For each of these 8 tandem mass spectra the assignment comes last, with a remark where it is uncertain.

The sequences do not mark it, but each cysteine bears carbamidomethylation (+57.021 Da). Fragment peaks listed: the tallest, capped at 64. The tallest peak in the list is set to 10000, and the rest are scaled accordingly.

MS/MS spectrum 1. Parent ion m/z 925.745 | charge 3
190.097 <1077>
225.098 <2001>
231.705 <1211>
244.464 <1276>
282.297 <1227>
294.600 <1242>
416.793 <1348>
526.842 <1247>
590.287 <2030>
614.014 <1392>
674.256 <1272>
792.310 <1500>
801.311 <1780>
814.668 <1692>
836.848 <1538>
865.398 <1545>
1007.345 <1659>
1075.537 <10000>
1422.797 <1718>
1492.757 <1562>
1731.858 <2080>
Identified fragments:
mz,ion
225.098,b2
590.287,y6
792.310,b14-H2O^2
801.311,b14^2
865.398,y9
1075.537,y11
Top hit: HSDSYSNNETNHTNVPISSTGGTNNK
Probability correct: 0.60
Neutral mass: 2774.213 Da

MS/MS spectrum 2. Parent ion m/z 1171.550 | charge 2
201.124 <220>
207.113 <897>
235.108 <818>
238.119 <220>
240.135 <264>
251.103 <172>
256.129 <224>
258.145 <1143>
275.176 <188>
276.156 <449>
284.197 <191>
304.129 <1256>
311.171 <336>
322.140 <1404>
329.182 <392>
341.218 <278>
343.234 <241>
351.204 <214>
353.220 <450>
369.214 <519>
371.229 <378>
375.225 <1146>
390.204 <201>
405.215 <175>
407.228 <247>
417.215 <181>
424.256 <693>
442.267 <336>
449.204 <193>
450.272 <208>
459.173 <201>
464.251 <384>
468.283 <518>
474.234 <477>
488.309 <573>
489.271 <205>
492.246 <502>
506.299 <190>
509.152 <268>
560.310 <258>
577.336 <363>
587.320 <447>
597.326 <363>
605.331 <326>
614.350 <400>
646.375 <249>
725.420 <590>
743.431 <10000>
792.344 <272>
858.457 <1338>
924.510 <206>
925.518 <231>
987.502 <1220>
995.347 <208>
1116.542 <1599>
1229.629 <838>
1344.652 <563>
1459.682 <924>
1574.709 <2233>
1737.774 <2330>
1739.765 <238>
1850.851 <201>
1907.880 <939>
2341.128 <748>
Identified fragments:
mz,ion
201.124,int(SL)
207.113,a2
235.108,b2
238.119,int(PGT-H2O)
251.103,int(YS)
256.129,int(PGT)
258.145,y2-H2O
276.156,y2
284.197,int(LGL)
304.129,b3-H2O
322.140,b3
369.214,int(PGTI)
371.229,int(SLGL)
375.225,y3
417.215,b4-H2O
449.204,int(GLYD)
459.173,int(DDDL)
464.251,a5
468.283,int(PGTIV)
474.234,b5-H2O
488.309,y4
492.246,b5
509.152,int(YDDD)
577.336,a6
587.320,b6-H2O
597.326,int(PGTIVE)
605.331,b6
646.375,y6
725.420,y7-H2O
743.431,y7
858.457,y8
987.502,y9
1116.542,y10
1229.629,y11
1344.652,y12
1459.682,y13
1574.709,y14
1737.774,y15
1850.851,y16
1907.880,y17
Top hit: AYSLGLYDDDLEEDPGTIVEK
Probability correct: 0.99
Calculated mass: 2341.0849 Da | Neutral mass: 2341.085 Da

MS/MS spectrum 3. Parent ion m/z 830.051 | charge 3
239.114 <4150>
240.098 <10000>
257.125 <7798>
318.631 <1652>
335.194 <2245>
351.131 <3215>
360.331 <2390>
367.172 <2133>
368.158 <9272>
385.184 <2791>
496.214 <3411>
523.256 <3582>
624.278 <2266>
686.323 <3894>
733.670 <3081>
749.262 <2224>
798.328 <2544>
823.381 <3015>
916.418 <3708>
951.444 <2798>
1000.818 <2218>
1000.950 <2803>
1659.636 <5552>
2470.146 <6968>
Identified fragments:
mz,ion
239.114,b2-H2O
240.098,b2-NH3
257.125,b2
335.194,y3
367.172,b3-H2O
368.158,b3-NH3
385.184,b3
496.214,b4-NH3
523.256,y5
624.278,b5-NH3
686.323,y6
823.381,y7
951.444,y8
Top hit: QQQQQQQQQQQQQHYGMTSK
Probability correct: 0.90
Calculated mass: 2487.1309 Da | Neutral mass: 2487.131 Da

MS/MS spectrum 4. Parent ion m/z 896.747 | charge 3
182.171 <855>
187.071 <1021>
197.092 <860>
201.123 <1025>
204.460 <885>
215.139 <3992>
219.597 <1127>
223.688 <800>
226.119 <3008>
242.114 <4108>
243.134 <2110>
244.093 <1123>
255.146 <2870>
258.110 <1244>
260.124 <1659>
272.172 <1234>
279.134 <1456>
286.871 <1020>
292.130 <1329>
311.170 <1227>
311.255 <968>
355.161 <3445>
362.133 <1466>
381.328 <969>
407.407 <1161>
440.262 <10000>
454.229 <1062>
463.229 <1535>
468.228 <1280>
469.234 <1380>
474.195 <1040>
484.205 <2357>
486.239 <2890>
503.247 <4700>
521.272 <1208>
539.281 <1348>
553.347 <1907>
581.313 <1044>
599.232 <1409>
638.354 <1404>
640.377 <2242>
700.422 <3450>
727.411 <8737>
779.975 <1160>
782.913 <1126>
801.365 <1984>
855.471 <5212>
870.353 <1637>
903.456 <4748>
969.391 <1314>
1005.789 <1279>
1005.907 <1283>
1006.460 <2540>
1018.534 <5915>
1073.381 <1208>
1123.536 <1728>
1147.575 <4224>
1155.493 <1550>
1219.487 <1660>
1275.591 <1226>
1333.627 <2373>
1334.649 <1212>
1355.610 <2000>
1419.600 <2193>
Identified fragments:
mz,ion
187.071,int(GE)
201.123,int(LS)
215.139,a2
226.119,int(PQ)
243.134,b2
244.093,int(NE)
255.146,y2-NH3
258.110,int(QE)
272.172,y2
292.130,int(YQ)
355.161,int(PQE)
440.262,y4
484.205,int(PQEE)
539.281,b5-H2O
553.347,y5
640.377,y6
727.411,y7
801.365,b7
855.471,y8
1018.534,y9
1147.575,y10
1355.610,b12
Top hit: EILSNEDPQEEAGEEYQSSLPAPR
Probability correct: 0.90
Calculated mass: 2687.2198 Da | Neutral mass: 2687.219 Da

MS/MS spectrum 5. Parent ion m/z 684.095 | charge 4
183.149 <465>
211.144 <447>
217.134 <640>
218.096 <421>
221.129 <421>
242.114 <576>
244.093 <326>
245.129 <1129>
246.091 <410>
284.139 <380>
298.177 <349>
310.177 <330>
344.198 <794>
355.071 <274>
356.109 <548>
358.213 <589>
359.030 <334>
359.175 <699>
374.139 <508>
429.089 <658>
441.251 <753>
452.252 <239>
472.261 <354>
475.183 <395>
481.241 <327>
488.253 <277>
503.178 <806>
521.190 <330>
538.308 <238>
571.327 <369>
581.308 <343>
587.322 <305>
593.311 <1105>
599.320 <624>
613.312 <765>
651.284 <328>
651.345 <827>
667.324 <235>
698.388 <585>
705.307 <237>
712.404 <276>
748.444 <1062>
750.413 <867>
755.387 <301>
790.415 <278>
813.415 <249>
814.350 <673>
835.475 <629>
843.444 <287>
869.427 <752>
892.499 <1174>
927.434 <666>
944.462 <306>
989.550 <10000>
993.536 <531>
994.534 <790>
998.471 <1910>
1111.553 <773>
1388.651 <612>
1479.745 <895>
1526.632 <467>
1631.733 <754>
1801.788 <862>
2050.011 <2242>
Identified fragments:
mz,ion
242.114,int(PGS)
298.177,int(SPI)
356.109,b3-H2O
358.213,int(PIF)
452.252,int(PGSPI)
503.178,b4-H2O
521.190,b4
538.308,y4
599.320,int(PGSPIF)
705.307,b6
748.444,y6
835.475,y7
892.499,y8
989.550,y9
1388.651,b12
1631.733,b14
Top hit: EEDFIALYHQAANEIPGSPIFIMK
Probability correct: 0.90
Calculated mass: 2732.3520 Da | Neutral mass: 2732.351 Da

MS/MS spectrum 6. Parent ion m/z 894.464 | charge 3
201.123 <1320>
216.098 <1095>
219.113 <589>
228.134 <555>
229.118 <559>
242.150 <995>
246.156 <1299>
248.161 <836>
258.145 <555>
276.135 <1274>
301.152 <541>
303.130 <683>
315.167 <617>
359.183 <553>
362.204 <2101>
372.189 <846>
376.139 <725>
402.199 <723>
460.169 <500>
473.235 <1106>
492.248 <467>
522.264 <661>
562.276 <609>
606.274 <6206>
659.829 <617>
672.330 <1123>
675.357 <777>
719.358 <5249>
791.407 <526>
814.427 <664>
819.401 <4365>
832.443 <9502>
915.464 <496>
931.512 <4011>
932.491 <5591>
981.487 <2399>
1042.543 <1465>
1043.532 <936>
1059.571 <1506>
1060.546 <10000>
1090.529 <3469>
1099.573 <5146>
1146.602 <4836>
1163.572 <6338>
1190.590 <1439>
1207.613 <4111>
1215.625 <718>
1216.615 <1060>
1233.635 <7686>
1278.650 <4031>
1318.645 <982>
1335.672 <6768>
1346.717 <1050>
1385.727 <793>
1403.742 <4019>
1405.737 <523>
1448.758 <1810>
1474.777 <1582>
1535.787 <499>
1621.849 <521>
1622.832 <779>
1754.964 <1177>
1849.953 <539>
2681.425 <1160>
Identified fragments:
mz,ion
201.123,int(LS)
216.098,int(SQ)
219.113,int(FA)
228.134,int(QV)
229.118,int(ID)
242.150,int(LQ)
248.161,y2
258.145,int(GLS)
276.135,int(QF)
303.130,int(SSQ)
315.167,int(LSN)
362.204,y3
402.199,int(SSQV)
460.169,int(DENT)
473.235,y4-H2O
522.264,b9-NH3^2
606.274,y5
659.829,b12-NH3^2
672.330,b6
719.358,y6
791.407,a7
814.427,y7-H2O
819.401,b7
832.443,y7
915.464,b8-NH3
931.512,y8
932.491,b8
1042.543,b9-H2O
1059.571,y9
1060.546,b9
1146.602,y10
1190.590,b10-NH3
1207.613,b10
1215.625,y11-H2O
1216.615,y11-NH3
1233.635,y11
1278.650,b11
1318.645,b12-NH3
1335.672,b12
1346.717,y12
1385.727,y13-H2O
1403.742,y13
1448.758,b13
1474.777,y14
1535.787,b14
1621.849,y15
1622.832,b15
1849.953,b17
Top hit: KLSNDNFLQFAGLSSQVLIDENTK
Probability correct: 0.99
Calculated mass: 2680.3708 Da | Neutral mass: 2680.370 Da

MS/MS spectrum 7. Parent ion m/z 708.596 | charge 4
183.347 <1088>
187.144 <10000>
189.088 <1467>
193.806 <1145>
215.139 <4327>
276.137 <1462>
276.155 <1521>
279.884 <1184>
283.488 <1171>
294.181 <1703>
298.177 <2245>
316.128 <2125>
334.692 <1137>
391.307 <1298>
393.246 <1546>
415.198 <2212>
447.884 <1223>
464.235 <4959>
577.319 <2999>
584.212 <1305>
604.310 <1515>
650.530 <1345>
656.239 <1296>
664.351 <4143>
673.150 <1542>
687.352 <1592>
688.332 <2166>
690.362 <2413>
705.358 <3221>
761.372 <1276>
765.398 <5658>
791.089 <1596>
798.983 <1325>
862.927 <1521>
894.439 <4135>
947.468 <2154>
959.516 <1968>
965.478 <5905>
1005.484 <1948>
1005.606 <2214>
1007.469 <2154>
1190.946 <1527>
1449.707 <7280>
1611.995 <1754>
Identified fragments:
mz,ion
187.144,a2
189.088,int(ST)
215.139,b2
276.137,int(M(+15.99)K)
276.155,y2
298.177,b3-H2O
464.235,y4
577.319,y5
664.351,y6
687.352,b6-H2O
688.332,b6-NH3
705.358,b6
765.398,y7
862.927,y16^2
894.439,y8
947.468,y9-H2O
965.478,y9
1007.469,y19^2
1449.707,y14
Top hit: TLTFQNISSDM(+15.99)KPQSTAAETSISTEK
Probability correct: 0.90
Calculated mass: 2830.3542 Da | Neutral mass: 2830.355 Da

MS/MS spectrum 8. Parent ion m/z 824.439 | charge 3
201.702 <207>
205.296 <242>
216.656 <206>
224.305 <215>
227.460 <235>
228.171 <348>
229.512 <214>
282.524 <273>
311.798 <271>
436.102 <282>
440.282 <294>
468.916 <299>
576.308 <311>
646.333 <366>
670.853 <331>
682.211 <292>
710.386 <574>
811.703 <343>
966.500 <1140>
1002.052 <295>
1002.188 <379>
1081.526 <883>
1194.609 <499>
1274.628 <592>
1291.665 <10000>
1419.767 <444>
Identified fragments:
mz,ion
710.386,b13^2
1194.609,b11
1291.665,b12
1419.767,b13
Top hit: LLSVVSAM(+15.99)DYVPKEQKEIFMK
Probability correct: 0.35
Neutral mass: 2470.295 Da

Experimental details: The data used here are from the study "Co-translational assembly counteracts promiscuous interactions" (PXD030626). Origin (species): Saccharomyces cerevisiae. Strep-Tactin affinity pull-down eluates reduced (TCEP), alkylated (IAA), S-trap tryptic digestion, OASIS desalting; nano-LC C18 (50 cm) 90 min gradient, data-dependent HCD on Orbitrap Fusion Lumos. The digesting enzyme was trypsin. The instrument in this experiment was Orbitrap Fusion Lumos. Multiply charged fragments may be listed at their singly charged m/z, since the data were charge-deconvoluted.